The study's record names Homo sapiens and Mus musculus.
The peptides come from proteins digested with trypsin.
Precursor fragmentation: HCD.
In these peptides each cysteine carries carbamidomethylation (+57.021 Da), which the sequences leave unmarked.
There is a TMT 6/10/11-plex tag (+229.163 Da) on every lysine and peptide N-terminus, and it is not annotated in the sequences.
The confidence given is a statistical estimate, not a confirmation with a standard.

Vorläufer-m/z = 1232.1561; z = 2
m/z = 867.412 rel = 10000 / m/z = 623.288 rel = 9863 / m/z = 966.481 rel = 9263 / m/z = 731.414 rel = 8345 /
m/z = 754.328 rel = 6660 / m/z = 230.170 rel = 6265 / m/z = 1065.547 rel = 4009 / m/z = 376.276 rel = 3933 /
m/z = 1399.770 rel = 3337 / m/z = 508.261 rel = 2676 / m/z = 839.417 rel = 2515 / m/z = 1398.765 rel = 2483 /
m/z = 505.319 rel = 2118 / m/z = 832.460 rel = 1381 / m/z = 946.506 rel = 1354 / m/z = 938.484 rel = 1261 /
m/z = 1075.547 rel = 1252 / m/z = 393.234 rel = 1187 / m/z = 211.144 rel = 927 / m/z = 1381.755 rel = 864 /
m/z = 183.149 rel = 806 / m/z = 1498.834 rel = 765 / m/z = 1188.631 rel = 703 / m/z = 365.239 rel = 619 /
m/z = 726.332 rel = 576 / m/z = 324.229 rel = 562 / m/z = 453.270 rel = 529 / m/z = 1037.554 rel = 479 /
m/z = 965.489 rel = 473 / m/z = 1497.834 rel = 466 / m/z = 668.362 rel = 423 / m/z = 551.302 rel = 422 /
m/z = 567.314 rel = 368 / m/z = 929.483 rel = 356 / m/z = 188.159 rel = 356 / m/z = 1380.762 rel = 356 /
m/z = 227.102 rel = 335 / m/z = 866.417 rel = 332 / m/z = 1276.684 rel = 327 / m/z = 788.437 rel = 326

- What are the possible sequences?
  YDDMLVVPIIENTPEEK
Assignment confidence: confident, 99%

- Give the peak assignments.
  y1	376.276
y2	505.319
y4	731.414
y5	832.460
y6	946.506
y7	1075.547
y8	1188.631
y10	1398.765
y11	1497.834
b1	393.234
b2	508.261
b3	623.288
b4	754.328
b5	867.412
b6	966.481
b7	1065.547
y6-NH3	929.483
y10-H2O	1380.762
a1	365.239
a4	726.332
a5	839.417
a6	938.484
a7	1037.554
PI-CO internal	183.149
PI internal	211.144
PE internal	227.102
PII internal	324.229
PIIE internal	453.270
PIIEN internal	567.314
PIIENT internal	668.362
cleaved tag	230.170
y10+i	1399.770
y11+i	1498.834

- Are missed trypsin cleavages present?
  No.

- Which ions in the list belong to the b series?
  b1, b2, b3, b4, b5, b6 and b7.

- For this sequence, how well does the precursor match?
  With a calculated m/z of 1232.1583, the error comes to -1.8 ppm.